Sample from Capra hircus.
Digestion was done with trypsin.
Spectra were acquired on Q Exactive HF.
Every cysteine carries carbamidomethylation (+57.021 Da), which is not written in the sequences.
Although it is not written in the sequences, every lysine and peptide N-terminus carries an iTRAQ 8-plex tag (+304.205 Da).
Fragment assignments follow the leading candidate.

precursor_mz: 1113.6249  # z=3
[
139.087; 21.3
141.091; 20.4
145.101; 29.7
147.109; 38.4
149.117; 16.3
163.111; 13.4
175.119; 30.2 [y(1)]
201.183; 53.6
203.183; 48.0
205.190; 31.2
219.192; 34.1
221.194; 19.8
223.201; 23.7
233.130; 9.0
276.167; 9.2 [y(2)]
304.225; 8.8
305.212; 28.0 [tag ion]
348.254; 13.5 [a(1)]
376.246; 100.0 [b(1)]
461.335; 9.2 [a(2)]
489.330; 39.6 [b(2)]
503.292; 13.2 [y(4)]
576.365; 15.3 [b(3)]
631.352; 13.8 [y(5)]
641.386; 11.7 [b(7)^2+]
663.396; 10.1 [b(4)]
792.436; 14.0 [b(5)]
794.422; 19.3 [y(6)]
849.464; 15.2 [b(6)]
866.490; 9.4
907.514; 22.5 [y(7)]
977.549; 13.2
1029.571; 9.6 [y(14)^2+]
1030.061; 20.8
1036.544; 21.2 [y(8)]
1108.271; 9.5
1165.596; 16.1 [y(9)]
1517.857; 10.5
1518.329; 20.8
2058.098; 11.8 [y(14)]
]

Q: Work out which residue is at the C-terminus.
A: Arginine, symbol R.

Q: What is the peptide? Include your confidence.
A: ALSSEGKPYVTKEELYQNLTR
Confidence in the match: 99%

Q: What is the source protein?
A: Spectrin alpha chain, non-erythrocytic 1 (SPTAN1, A0A452EHE9), residues 2395 to 2415.

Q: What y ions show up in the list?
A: y1, y2, y4, y5, y6, y7, y8, y9 and y14.

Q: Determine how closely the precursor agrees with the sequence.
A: Calculated m/z 1113.6289 implies an error of -3.6 ppm.

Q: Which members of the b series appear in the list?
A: b1, b2, b3, b4, b5, b6 and b7.